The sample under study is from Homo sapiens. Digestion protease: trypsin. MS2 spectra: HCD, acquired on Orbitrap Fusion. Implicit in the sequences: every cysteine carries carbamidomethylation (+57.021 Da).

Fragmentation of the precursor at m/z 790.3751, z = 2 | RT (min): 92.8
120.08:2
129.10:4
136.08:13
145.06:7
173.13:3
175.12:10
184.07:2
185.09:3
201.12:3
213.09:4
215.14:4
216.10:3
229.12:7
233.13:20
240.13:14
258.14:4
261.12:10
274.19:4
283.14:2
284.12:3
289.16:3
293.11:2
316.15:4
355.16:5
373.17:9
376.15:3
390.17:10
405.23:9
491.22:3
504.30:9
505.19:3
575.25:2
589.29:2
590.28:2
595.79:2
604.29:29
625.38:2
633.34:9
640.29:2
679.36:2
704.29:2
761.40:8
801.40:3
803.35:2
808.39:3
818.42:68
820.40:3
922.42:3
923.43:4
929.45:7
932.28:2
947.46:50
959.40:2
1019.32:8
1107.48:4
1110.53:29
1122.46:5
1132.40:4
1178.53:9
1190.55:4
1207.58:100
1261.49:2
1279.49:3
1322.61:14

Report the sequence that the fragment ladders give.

The precursor's neutral mass is 1578.736 Da, given m/z 790.3751 and charge 2+.

We read the y series from the C-terminus, starting from water plus a proton (19.018):
y1 175.12: +156.10 = R
y2 274.19: +99.07 = V
y3 405.23: +131.04 = M
y4 504.30: +99.07 = V
y5 633.34: +129.04 = E
y6 761.40: +128.06 = Q
y7 818.42: +57.02 = G
y8 947.46: +129.04 = E
y9 1110.53: +163.07 = Y
y10 1207.58: +97.05 = P
y11 1322.61: +115.03 = D
Gap between the last y ion and the whole peptide (MH+): 257.13 = a gap that could be A + W, or E + K, or R + T

The b ions, taken from the N-terminus, build up from a proton (1.007):
b2 145.06: +144.05 = a gap that could be G + S
b3 258.14: +113.08 = L/I
b4 373.17: +115.03 = D

What the steps support is {144.05}LDPYEGQEVMVR; they leave the rest open. Read L as L or I.

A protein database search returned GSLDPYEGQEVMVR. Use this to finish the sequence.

144.05 Da is GS, whose residues add up to 144.053.
Total: 1578.735 Da calculated, 1578.736 Da from the precursor.

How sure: 0.99
Peak assignments: 175.12 = y1, 274.19 = y2, 405.23 = y3, 504.30 = y4, 633.34 = y5, 761.40 = y6, 818.42 = y7, 947.46 = y8, 1110.53 = y9, 1207.58 = y10, 604.29 = y10^2+, 1322.61 = y11, 145.06 = b2, 258.14 = b3, 373.17 = b4, 801.40 = y7-NH3, 929.45 = y8-H2O, 1190.55 = y10-NH3, 595.79 = y10-NH3^2+, 240.13 = b3-H2O, 355.16 = b4-H2O, 173.13 = int SL-CO, 185.09 = int DP-CO, 201.12 = int SL, 213.09 = int DP, 229.12 = int LD, 233.13 = int PY-CO, 261.12 = int PY, 293.11 = int YE, 316.15 = int SLD, 376.15 = int DPY, 390.17 = int PYE, 575.25 = int PYEGQ, 704.29 = int PYEGQE, 136.08 = Imm-Y